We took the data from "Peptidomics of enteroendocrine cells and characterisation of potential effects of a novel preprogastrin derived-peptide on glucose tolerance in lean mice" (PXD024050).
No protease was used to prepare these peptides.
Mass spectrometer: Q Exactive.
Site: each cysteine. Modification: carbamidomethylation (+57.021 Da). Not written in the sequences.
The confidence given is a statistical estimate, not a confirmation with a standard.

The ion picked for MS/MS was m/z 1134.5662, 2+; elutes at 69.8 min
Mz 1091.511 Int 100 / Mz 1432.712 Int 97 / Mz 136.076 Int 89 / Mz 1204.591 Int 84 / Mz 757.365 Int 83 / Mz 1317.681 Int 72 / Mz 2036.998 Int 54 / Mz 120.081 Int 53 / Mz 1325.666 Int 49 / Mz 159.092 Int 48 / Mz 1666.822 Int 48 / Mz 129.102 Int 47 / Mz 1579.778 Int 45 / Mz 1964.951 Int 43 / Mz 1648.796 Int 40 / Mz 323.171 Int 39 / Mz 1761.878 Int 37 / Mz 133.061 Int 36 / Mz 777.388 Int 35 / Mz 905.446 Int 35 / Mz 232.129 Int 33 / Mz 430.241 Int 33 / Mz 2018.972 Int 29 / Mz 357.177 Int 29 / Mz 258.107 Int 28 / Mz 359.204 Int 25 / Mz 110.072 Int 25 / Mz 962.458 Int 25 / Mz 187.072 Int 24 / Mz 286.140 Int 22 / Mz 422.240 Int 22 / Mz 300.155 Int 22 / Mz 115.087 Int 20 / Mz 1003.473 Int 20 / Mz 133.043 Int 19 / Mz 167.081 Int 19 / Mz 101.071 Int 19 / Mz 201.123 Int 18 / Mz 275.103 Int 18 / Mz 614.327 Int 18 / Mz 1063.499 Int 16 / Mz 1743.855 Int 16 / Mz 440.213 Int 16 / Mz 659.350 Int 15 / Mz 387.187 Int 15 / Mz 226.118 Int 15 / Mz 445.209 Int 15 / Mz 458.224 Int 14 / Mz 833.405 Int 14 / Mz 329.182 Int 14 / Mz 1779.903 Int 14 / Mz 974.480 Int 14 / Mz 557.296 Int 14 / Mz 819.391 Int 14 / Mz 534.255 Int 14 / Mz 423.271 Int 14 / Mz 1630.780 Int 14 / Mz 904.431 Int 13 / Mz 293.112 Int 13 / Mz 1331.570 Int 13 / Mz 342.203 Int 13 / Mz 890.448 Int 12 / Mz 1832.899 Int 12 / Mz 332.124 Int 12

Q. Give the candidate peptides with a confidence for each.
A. TTRAPSYGAGELLDFSLADAVN
Reliability: 0.99

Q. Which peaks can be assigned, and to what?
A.
b11	1091.511
b14	1432.712
imm(Y)	136.076
b12	1204.591
b13	1317.681
b20	2036.998
imm(F)	120.081
b16	1666.822
b15	1579.778
b16-18	1648.796
b17-18	1761.878
y1	133.061
b7	777.388
b9	905.446
y2	232.129
b4	430.241
b20-18	2018.972
int ADAV	357.177
int AGE	258.107
b3	359.204
int GE	187.072
y3-17	286.140
int GEL	300.155
int SL	201.123
b6	614.327
b13^2	659.350
int SLAD	387.187
b17	1779.903
b19-18^2	974.480
y8-17	819.391
int LLD	342.203
b17^2	890.448
b18-18	1832.899

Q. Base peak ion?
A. m/z 1091.511 corresponds to b11, i.e. the first 11 residues (TTRAPSYGAGE), charge 1+.

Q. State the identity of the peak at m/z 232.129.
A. m/z 232.129 represents y2, namely the last 2 residues (VN), charge 1+.

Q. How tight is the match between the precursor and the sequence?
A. From the calculated m/z, 1134.5608, an error of +4.8 ppm follows.